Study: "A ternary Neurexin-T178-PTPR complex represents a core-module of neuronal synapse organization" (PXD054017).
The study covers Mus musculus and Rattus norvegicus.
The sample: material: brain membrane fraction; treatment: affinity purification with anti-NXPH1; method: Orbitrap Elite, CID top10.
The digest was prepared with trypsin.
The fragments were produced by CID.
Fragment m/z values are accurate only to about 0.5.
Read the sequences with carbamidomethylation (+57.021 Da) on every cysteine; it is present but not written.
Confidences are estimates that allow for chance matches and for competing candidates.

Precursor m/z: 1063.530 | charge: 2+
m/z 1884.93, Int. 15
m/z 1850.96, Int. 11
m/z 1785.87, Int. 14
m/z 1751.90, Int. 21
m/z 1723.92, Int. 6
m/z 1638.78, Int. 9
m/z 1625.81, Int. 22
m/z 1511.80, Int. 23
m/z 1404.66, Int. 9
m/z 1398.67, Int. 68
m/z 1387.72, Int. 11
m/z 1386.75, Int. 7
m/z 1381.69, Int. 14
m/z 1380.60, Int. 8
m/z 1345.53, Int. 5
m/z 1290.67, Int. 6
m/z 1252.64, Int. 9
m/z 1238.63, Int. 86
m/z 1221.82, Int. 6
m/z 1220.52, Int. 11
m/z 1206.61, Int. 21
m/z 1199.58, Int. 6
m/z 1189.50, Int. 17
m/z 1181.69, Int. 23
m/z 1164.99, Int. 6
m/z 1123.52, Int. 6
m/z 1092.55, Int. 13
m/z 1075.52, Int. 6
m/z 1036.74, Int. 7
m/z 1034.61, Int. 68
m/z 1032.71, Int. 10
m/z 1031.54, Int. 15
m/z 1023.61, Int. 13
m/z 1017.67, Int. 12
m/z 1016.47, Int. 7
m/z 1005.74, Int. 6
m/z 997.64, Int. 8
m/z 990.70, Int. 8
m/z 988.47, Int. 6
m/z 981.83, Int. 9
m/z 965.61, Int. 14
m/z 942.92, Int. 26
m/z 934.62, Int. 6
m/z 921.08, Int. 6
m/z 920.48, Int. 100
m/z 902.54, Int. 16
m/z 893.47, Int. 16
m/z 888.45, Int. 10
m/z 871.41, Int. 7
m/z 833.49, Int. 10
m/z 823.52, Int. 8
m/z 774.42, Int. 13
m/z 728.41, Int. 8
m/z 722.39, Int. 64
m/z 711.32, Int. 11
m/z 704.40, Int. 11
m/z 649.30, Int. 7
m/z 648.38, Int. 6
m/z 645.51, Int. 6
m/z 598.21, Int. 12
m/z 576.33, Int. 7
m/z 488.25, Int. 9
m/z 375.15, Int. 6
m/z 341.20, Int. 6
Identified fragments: 375.15 (y3 +VEK) | 488.25 (y4 +L) | 722.39 (y6 +PH) | 823.52 (y7 +T) | 920.48 (y8 +P) | 1034.61 (y9 +N) | 1181.69 (y10 +F) | 1238.63 (y11 +G) | 1398.67 (y12 +C) | 1511.80 (y13 +L) | 1625.81 (y14 +N) | 1785.87 (y15 +C) | 893.47 (y15(2+)) | 1884.93 (y16 +V) | 942.92 (y16(2+)) | 341.20 (b3 +LQV) | 728.41 (b6 +CNL) | 888.45 (b7 +C) | 1092.55 (b9 +GF) | 1206.61 (b10 +N) | 1404.66 (b12 +PT) | 1638.78 (b14 +PH) | 1751.90 (b15 +L) | 1850.96 (b16 +V) | 990.70 (b17(2+) +E) | 704.40 (y6-18) | 902.54 (y8-18) | 1016.47 (y9-18) | 1380.60 (y12-18) | 1381.69 (y12-17) | 598.21 (b5-17) | 711.32 (b6-17) | 871.41 (b7-17) | 1075.52 (b9-17) | 1189.50 (b10-17) | 1386.75 (b12-18) | 1387.72 (b12-17) | 1723.92 (a15)
Peptide candidates:
- LQVCNLCGFNPTPHLVEK (firm)
Monoisotopic mass: 2125.0449 Da
Share of listed intensity explained: 79%
Bond coverage: 15 of 17
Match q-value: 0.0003
From protein: Protein bassoon (Bsn, O88737)
Protein positions: 489-506